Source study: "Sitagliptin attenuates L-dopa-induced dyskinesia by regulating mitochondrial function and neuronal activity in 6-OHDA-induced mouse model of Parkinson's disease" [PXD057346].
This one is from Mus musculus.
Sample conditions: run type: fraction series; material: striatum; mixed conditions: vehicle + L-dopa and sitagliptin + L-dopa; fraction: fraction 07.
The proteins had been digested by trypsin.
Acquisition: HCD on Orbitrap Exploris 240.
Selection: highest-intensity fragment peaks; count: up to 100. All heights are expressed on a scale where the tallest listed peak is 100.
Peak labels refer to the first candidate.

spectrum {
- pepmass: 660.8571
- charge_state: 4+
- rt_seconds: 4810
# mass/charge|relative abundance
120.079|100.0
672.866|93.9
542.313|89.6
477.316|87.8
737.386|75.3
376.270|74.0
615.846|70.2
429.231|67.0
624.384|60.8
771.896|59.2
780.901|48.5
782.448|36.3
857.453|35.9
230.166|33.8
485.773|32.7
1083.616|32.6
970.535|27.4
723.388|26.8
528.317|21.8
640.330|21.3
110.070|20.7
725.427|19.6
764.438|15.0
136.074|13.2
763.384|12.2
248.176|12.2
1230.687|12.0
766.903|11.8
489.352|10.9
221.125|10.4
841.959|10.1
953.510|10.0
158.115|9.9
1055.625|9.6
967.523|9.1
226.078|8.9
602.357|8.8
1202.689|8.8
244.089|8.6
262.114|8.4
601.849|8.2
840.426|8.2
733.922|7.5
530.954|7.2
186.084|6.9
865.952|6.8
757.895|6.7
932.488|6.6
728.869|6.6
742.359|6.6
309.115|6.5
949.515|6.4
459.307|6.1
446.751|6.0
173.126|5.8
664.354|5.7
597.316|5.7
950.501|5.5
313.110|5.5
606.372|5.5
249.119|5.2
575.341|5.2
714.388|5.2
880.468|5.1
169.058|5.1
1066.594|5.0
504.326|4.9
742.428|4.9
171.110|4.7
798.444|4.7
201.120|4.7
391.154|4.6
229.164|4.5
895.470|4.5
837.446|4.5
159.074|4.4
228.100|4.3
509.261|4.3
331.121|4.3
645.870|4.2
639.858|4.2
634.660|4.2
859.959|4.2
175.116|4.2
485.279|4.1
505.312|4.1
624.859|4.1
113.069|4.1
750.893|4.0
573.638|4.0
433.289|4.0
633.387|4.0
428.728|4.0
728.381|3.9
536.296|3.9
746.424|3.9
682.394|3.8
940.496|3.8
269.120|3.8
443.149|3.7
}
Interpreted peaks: [(120.08, "immonium F"), (672.87, "b9++"), (542.31, "b7++"), (477.32, "y2+"), (737.39, "b10++"), (376.27, "y1+"), (615.85, "b8++"), (429.23, "b5++"), (624.38, "y3+"), (771.90, "b11-H2O++"), (780.90, "b11++"), (782.45, "y5+"), (857.45, "b5+"), (230.17, "intact tag"), (485.77, "b6++"), (1083.62, "b7+"), (970.54, "b6+"), (640.33, "y10-NH3++"), (725.43, "y4+"), (764.44, "y5-H2O+"), (1230.69, "b8+"), (221.13, "TF-CO internal"), (953.51, "b6-NH3+"), (1055.63, "a7+"), (967.52, "y7+"), (226.08, "NE-H2O internal"), (1202.69, "a8+"), (244.09, "NE internal"), (262.11, "FN internal"), (840.43, "b5-NH3+"), (186.08, "GQ internal"), (865.95, "b13++"), (728.87, "b10-NH3++"), (949.52, "y7-H2O+"), (459.31, "y2-H2O+"), (446.75, "y6-H2O++"), (173.13, "SL-CO internal"), (664.35, "b9-NH3++"), (950.50, "y7-NH3+"), (313.11, "NES-H2O internal"), (606.37, "y3-H2O+"), (249.12, "TF internal"), (1066.59, "b7-NH3+"), (742.43, "b4+"), (171.11, "LG internal"), (201.12, "SL internal"), (391.15, "FNE internal"), (837.45, "b12++"), (159.07, "GT internal"), (331.12, "NES internal"), (728.38, "b10-H2O++")]
Candidate sequences:
1. [TMT6plex]-IRNEDLIFNESLGQGTFTK[TMT6plex] (almost certain)
Calculated monoisotopic mass: 2639.4325 Da
Error: -12.5 ppm
Bond coverage: 15 of 18
Organism: Mus musculus
Order not fixed by the main ion series: I1-E4